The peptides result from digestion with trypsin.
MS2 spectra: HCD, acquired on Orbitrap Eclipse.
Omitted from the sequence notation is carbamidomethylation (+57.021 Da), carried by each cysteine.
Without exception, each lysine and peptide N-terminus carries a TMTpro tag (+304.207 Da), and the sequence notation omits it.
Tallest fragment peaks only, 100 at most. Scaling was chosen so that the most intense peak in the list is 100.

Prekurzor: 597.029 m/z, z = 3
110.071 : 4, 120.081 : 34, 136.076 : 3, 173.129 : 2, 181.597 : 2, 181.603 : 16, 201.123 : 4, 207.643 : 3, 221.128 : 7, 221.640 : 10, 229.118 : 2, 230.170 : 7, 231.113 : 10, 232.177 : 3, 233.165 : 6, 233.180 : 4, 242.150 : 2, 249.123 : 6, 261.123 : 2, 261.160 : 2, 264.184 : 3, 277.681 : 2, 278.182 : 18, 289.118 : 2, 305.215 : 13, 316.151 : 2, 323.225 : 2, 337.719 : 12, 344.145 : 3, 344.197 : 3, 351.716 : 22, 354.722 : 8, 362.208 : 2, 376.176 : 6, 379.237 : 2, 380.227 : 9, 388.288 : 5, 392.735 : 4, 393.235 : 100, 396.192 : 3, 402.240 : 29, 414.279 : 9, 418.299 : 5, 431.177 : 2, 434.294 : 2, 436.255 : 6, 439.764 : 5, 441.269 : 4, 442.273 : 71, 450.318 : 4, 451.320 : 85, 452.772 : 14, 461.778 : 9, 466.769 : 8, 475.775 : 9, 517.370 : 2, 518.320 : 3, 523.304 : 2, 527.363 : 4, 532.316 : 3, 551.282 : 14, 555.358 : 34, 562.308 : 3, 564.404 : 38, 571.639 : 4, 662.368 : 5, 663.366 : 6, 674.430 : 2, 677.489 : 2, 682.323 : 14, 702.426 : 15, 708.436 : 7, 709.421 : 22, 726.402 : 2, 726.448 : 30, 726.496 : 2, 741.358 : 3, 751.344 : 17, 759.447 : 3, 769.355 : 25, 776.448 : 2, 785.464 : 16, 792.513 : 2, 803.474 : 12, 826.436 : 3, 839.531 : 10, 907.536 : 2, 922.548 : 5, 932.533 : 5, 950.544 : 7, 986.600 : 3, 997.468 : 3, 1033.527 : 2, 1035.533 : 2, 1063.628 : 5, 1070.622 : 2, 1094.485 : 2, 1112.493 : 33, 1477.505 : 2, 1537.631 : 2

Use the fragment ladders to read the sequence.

The precursor ion (m/z 597.029, charge 3+) has a neutral mass of 1788.065 Da.

y ions in order from the C-terminus, measured from water plus a proton (19.018):
y1 451.320: +432.302 = K(+304.21)
y3 726.448: +275.128 = a gap that may be F + Q (this step gives no order)
y4 839.531: +113.083 = L/I
y5 986.600: +147.069 = F
Difference between MH+ and the last y ion: 802.47 = a stretch that the mass alone does not identify

For the b series, read from the N-terminus and start from a proton (1.007):
b1 442.273: +441.266 = H with the terminal +304.21
b2 555.358: +113.085 = L/I
b3 702.426: +147.068 = F
b4 803.474: +101.048 = T
b5 950.544: +147.070 = F
b6 1063.628: +113.084 = L/I
Step from the final b ion to the whole peptide (MH+ - H2O): 707.43 = a stretch that the mass alone does not identify

These steps get as far as HLFTFL[gap 275.128]K, leaving the gaps open. Leu and Ile weigh the same, so both are written L.

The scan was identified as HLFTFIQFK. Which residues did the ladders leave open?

Gap 275.128 -> QF (275.127)
Peptide mass: 1788.058 Da (calculated).

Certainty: 99%
Peak annotations:
m/z 110.071: Imm-H
m/z 120.081: Imm-F
m/z 221.128: FT-28 internal
m/z 221.640: b1^2
m/z 231.113: FT-18 internal
m/z 233.165: LF-28 internal
m/z 242.150: IQ internal
m/z 249.123: FT internal
m/z 261.160: LF internal
m/z 278.182: b2^2
m/z 305.215: tag ion
m/z 344.197: LFT-18 internal
m/z 351.716: b3^2
m/z 362.208: LFT internal
m/z 393.235: b4-18^2
m/z 396.192: FTF internal
m/z 402.240: b4^2
m/z 414.279: a1
m/z 434.294: y1-17
m/z 442.273: b1
m/z 451.320: y1
m/z 466.769: b5-18^2
m/z 475.775: b5^2
m/z 527.363: a2
m/z 532.316: b6^2
m/z 555.358: b2
m/z 674.430: a3
m/z 702.426: b3
m/z 708.436: y3-18
m/z 709.421: y3-17
m/z 726.448: y3
m/z 785.464: b4-18
m/z 803.474: b4
m/z 839.531: y4
m/z 922.548: a5
m/z 932.533: b5-18
m/z 950.544: b5
m/z 986.600: y5
m/z 1063.628: b6
m/z 1070.622: y6-17